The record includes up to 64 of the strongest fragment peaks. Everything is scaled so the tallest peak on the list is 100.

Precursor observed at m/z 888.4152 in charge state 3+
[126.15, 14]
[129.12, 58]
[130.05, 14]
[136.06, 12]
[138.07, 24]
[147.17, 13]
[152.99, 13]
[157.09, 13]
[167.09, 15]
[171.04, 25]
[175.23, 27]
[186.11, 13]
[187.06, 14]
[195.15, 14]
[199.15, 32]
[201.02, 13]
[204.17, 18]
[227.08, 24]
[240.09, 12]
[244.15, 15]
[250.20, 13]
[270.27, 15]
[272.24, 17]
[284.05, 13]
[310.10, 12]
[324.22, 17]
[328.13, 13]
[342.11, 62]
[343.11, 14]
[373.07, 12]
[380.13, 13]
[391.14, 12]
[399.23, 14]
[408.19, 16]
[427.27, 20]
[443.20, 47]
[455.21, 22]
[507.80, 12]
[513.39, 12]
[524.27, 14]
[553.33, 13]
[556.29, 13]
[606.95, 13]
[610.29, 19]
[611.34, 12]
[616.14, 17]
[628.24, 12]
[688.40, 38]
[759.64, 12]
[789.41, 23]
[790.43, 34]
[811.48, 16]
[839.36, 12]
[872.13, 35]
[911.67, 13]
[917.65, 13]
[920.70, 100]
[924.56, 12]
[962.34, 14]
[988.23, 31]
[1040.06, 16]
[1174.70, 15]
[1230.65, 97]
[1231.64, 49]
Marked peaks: 920.70: y17 2+, 1230.65: y11, 1231.64: y11 iso1, 443.20: b4, 688.40: y6, 872.13: y16 2+, 199.15: b2, 988.23: b19-H3PO4 2+ or b18 2+, 175.23: y1, 789.41: y7, 911.67: y17-H2O 2+, 556.29: b5, 328.13: b3, 310.10: b3-H2O, 391.14: y3
What it could be:
  TPEDIST[+79.9663]PPEGTKPCLQTPVTSER, 0.80
  TPEDIS[+79.9663]TPPEGTKPCLQTPVTSER, 0.15
The fragments leave the site open.
Species: Mus musculus | Precursor neutral mass: 2662.224 Da

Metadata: Sample origin: Mus musculus. The peptides were measured on Orbitrap Fusion Lumos. The fragment scans are low resolution (about ±0.5 m/z).